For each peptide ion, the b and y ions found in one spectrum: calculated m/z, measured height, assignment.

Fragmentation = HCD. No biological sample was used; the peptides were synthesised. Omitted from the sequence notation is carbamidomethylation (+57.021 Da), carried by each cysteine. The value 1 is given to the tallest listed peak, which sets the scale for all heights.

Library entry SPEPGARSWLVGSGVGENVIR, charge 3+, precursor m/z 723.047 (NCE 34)
[175.119, 0.164] [y1]
[185.092, 0.305] [b2]
[288.203, 0.036] [y2]
[314.135, 0.171] [b3]
[387.271, 0.029] [y3]
[484.733, 0.020] [b9 2+]
[501.314, 0.109] [y4]
[539.246, 0.011] [b6]
[541.275, 0.052] [b10 2+]
[590.809, 0.017] [b11 2+]
[630.357, 0.044] [y5]
[687.378, 0.438] [y6]
[691.347, 0.016] [b14 2+]
[695.347, 0.023] [b7]
[782.379, 0.034] [b8]
[786.447, 0.103] [y7]
[814.947, 0.013] [y15 2+]
[843.468, 0.166] [y8]
[850.466, 0.022] [y16 2+]
[878.976, 0.063] [y17 2+]
[927.503, 1.000] [y18 2+]
[930.500, 0.126] [y9]
[940.469, 0.034] [b19 2+]
[968.458, 0.074] [b9]
[987.522, 0.457] [y10]
[992.024, 0.125] [y19 2+]
[997.010, 0.010] [b20 2+]
[1040.550, 0.025] [y20 2+]
[1081.542, 0.117] [b10]
[1086.590, 0.159] [y11]
[1180.611, 0.036] [b11]
[1199.674, 0.029] [y12]
[1237.632, 0.016] [b12]
[1381.686, 0.020] [b14]
[1385.754, 0.013] [y13]
[1472.786, 0.012] [y14]

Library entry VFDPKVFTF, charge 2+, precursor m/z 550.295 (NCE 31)
[166.086, 0.442] [y1]
[247.144, 0.306] [b2]
[267.134, 0.311] [y2]
[362.171, 0.229] [b3]
[587.319, 0.188] [b5]
[641.366, 0.124] [y5]
[738.419, 1.000] [y6]
[853.445, 0.227] [y7]
[1000.514, 0.187] [y8]

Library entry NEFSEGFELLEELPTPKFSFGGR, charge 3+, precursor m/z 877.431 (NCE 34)
[175.119, 0.177] [y1]
[244.093, 0.532] [b2]
[289.162, 0.071] [y3]
[391.161, 0.298] [b3]
[448.243, 0.136] [y8 2+]
[523.262, 0.084] [y5]
[547.293, 0.125] [y10 2+]
[603.835, 0.104] [y11 2+]
[668.356, 0.104] [y12 2+]
[670.331, 0.104] [y6]
[789.420, 0.129] [y14 2+]
[845.962, 0.107] [y15 2+]
[895.478, 0.253] [y8]
[910.483, 0.105] [y16 2+]
[996.526, 0.084] [y9]
[1012.528, 0.148] [y18 2+]
[1093.579, 1.000] [y10]
[1206.663, 0.184] [y11]
[1335.706, 0.178] [y12]
[1464.748, 0.157] [y13]
[1577.832, 0.098] [y14]

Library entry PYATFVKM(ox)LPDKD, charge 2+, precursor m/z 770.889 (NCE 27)
[134.045, 0.040] [y1]
[261.123, 1.000] [b2]
[262.140, 0.454] [y2]
[332.160, 0.938] [b3]
[377.167, 0.155] [y3]
[433.208, 0.403] [b4]
[474.219, 0.983] [y4]
[554.789, 0.074] [y9 2+]
[580.277, 0.325] [b5]
[587.304, 0.186] [y5]
[605.313, 0.170] [y10 2+]
[640.323, 0.126] [b11 2+]
[640.831, 0.788] [y11 2+]
[679.345, 0.312] [b6]
[704.371, 0.810] [b12 2+]
[722.363, 0.405] [y12 2+]
[734.339, 0.263] [y6]
[807.440, 0.191] [b7]
[862.434, 0.446] [y7]
[954.475, 0.136] [b8]
[961.502, 0.438] [y8]
[1067.559, 0.547] [b9]
[1108.571, 0.387] [y9]
[1209.618, 0.547] [y10]
[1279.639, 0.151] [b11]
[1280.656, 0.655] [y11]
[1443.719, 0.096] [y12]

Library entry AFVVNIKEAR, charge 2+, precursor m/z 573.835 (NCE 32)
[175.119, 0.094] [y1]
[219.113, 1.000] [b2]
[246.156, 0.325] [y2]
[308.692, 0.016] [y5 2+]
[318.181, 0.554] [b3]
[365.714, 0.187] [y6 2+]
[375.199, 0.132] [y3]
[415.248, 0.469] [y7 2+]
[417.250, 0.053] [b4]
[464.782, 0.481] [y8 2+]
[503.294, 0.359] [y4]
[531.293, 0.045] [b5]
[538.317, 0.181] [y9 2+]
[616.378, 0.250] [y5]
[644.377, 0.031] [b6]
[730.421, 0.902] [y6]
[829.489, 0.919] [y7]
[901.514, 0.050] [b8]
[928.557, 0.448] [y8]
[1075.626, 0.014] [y9]

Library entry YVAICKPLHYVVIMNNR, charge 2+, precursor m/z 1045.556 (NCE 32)
[175.119, 0.038] [y1]
[263.139, 0.284] [b2]
[334.176, 0.453] [b3]
[403.205, 0.048] [y3]
[447.260, 0.092] [b4]
[534.245, 0.075] [y4]
[573.298, 0.043] [y9 2+]
[607.291, 0.023] [b5]
[647.329, 0.081] [y5]
[672.860, 0.010] [b11 2+]
[678.366, 0.058] [y11 2+]
[735.386, 0.021] [b6]
[742.414, 0.094] [y12 2+]
[746.398, 0.090] [y6]
[822.429, 0.100] [y13 2+]
[832.439, 0.011] [b7]
[845.466, 0.114] [y7]
[878.971, 0.088] [y14 2+]
[914.490, 0.119] [y15 2+]
[945.523, 0.021] [b8]
[964.024, 0.025] [y16 2+]
[1008.530, 0.192] [y8]
[1082.582, 0.047] [b9]
[1145.588, 0.181] [y9]
[1245.645, 0.028] [b10]
[1258.672, 0.049] [y10]
[1344.713, 0.020] [b11]
[1355.725, 1.000] [y11]
[1443.782, 0.026] [b12]
[1483.820, 0.129] [y12]
[1556.866, 0.019] [b13]
[1643.851, 0.177] [y13]
[1756.935, 0.023] [y14]
[1827.972, 0.016] [y15]